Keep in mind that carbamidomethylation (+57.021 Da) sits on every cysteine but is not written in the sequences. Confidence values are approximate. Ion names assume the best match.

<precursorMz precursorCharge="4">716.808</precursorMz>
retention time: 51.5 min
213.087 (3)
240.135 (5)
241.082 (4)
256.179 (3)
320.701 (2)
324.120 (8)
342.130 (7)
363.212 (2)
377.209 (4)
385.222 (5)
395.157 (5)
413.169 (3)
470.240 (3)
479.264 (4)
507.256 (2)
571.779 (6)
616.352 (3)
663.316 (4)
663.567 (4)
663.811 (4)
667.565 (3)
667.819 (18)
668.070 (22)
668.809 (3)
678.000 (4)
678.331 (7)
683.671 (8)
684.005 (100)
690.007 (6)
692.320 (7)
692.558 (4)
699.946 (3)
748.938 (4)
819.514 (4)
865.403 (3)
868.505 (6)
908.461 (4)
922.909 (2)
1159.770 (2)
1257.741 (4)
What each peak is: nothing assigned
Assignment: no confident match
Precursor neutral mass: 2863.203 Da

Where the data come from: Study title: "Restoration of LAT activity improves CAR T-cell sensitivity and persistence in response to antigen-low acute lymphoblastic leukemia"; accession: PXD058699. In terms of species, the sample is from Homo sapiens. Experimental condition: strain: Jurkat (CD22BBz CAR clone) co-incubated with NALM6; material: cells; time: 15 min co-incubation; extract: phosphopeptides (TiO2 and Fe-NTA enrichment); fraction: high pH fraction 11. The peptides come from proteins digested with trypsin. The instrument was Q Exactive HF-X, and the fragmentation method was HCD.